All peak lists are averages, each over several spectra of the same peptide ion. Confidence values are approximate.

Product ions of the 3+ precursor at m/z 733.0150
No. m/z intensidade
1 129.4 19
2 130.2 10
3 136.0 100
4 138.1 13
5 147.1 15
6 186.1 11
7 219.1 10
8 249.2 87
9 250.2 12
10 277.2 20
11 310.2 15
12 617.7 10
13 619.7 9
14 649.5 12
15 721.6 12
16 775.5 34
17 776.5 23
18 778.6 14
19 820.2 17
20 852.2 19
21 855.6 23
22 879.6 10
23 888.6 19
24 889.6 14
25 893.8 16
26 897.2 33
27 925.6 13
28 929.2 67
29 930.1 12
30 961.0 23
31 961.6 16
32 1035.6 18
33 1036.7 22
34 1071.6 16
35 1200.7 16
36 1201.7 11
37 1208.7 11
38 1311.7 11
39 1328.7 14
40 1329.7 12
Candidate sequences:
* YIAM[Oxidation]M[Oxidation]NLQETDERLFYK, 99%
Modified residues: oxidation on M4 and oxidation on M5
Chemical formula: C97H149N23O31S2
Theoretical neutral mass: 2196.0231 Da
Protein: NADP-dependent malic enzyme, chloroplastic (MOD1, P16243)
Position in protein: 154-170
Residues the ladder does not order: Y1-I2, T10-D11, E12-F15
Explained peaks: [(147.1, "y_1 +K"), (310.2, "y_2 +Y"), (855.6, "y_6"), (1071.6, "y_8 +TD"), (1200.7, "y_9 +E"), (1328.7, "y_10 +Q"), (721.6, "y_11++ +L"), (778.6, "y_12++ +N"), (852.2, "y_13++ +M[Oxidation]"), (925.6, "y_14++ +M[Oxidation]"), (617.7, "y_14+++"), (961.0, "y_15++ +A"), (277.2, "b_2 +YI"), (249.2, "a_2"), (136.0, "Imm-Y"), (1201.7, "y_9 iso1"), (1329.7, "y_10 iso1")]

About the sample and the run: This sample is of Zea mays origin. Fragmentation mode: HCD. Fragment masses are of low resolution, good to about 0.5 m/z.